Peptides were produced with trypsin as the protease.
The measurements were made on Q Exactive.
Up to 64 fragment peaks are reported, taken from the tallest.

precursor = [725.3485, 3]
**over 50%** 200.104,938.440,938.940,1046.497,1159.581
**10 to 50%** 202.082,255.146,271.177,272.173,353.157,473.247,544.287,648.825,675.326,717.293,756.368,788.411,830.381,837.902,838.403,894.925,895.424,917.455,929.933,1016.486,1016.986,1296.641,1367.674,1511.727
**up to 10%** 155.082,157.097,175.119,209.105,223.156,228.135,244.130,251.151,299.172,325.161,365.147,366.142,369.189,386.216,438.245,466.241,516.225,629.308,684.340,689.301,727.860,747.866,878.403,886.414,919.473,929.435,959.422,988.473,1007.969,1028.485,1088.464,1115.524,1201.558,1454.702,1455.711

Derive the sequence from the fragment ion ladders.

Neutral mass 2173.024 Da (precursor m/z 725.3485, 3+).

y ions: C-terminus first, starting mass water plus a proton (19.018):
y1 175.119: +156.101 = R
y2 272.173: +97.054 = P
y3 386.216: +114.043 = N
y4 473.247: +87.031 = S
y5 544.287: +71.040 = A
y6 675.326: +131.039 = M
y7 788.411: +113.085 = L/I
y8 917.455: +129.044 = E
y9 1046.497: +129.042 = E
y10 1159.581: +113.084 = L/I
y11 1296.641: +137.060 = H
y12 1367.674: +71.033 = A
y13 1454.702: +87.028 = S
y14 1511.727: +57.025 = G
Subtract the last y ion from the whole peptide (MH+): 662.30 = a gap of unknown composition

b ions: N-terminus first, starting mass one proton (1.007):
b ion 200.104: +199.097 = a mass that would fit A + Q
b ion 299.172: +99.068 = V
b ion 878.403: +579.231 = a gap of unknown composition

b 299.172 plus y 1511.727 differs from the neutral mass plus two protons by 364.14 = a gap of unknown composition

The steps fix (199.097 Da)V(364.14 Da)GSAHLEELMASNPR, where a mass stands for residues that they leave open. L = Leu or Ile.

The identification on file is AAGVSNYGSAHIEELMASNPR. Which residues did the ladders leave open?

AAG weighs 199.096, for the gap of 199.097.
SNY weighs 364.138, for the gap of 364.14.
The whole peptide comes to 2173.022 Da, against 2173.024 measured.

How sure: 99%
Fragment annotation: {"y_1": 175.119, "y_2": 272.173, "y_3": 386.216, "y_4": 473.247, "y_5": 544.287, "y_6": 675.326, "y_7": 788.411, "y_8": 917.455, "y_9": 1046.497, "y_10": 1159.581, "y_11": 1296.641, "y_11^2": 648.825, "y_12": 1367.674, "y_12^2": 684.340, "y_13": 1454.702, "y_13^2": 727.860, "y_14": 1511.727, "y_14^2": 756.368, "y_15^2": 837.902, "y_17^2": 938.440, "y_19^2": 1016.486, "b_3": 200.104, "b_4": 299.172, "b_10": 878.403, "b_18^2": 894.925, "y_2-NH3": 255.146, "y_3-NH3": 369.189, "y_9-H2O": 1028.485, "y_17-H2O^2": 929.435, "y_17-NH3^2": 929.933, "y_19-NH3^2": 1007.969, "a_4": 271.177, "int(GV)": 157.097, "int(SN)": 202.082, "int(AH)": 209.105, "int(HI-CO)": 223.156, "int(AGV)": 228.135, "int(GVS)": 244.130, "int(HI)": 251.151, "int(GSAH)": 353.157, "int(SNY)": 365.147, "y_15^2 M+1": 838.403, "b_18^2 M+1": 895.424, "y_17^2 M+1": 938.940, "y_19^2 M+1": 1016.986, "y_13 M+1": 1455.711}